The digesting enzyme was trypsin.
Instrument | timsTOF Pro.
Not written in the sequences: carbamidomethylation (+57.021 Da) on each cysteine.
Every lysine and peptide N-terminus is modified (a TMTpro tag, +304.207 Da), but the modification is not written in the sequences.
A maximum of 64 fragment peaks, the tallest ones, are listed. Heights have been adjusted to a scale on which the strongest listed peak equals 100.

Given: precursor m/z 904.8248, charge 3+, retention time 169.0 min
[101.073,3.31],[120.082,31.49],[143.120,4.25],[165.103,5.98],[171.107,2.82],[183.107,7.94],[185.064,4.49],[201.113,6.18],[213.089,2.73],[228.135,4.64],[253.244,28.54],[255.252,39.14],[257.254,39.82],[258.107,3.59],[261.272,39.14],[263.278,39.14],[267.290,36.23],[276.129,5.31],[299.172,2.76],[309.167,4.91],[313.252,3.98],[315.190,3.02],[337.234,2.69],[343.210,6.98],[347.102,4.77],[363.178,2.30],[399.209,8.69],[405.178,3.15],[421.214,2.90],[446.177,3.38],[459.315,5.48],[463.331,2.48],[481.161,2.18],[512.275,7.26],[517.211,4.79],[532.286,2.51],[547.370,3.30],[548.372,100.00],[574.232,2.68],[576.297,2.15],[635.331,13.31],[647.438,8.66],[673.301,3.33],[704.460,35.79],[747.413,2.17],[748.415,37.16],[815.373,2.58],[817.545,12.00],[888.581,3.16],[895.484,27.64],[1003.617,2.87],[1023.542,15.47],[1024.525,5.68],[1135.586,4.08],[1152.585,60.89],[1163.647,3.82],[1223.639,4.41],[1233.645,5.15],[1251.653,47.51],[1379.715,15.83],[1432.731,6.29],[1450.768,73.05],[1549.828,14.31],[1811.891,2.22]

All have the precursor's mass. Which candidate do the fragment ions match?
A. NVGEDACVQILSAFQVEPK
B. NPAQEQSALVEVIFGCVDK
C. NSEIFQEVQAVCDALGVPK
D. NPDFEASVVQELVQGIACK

Option C, NSEIFQEVQAVCDALGVPK. The number of matched b and y ions is 1 for A, 0 for B, 15 for C and 0 for D.

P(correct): 99%
Explained peaks: 120.082 Imm-F | 228.135 VQ internal | 258.107 QE internal | 299.172 VQA internal | 347.102 CDA internal | 405.178 FQE internal | 548.372 y2 | 635.331 b3 | 647.438 y3 | 704.460 y4 | 748.415 b4 | 817.545 y5 | 888.581 y6 | 895.484 b5 | 1003.617 y7 | 1023.542 b6 | 1152.585 b7 | 1163.647 y8 | 1233.645 b8-H2O | 1251.653 b8 | 1379.715 b9 | 1432.731 b10-H2O | 1549.828 b11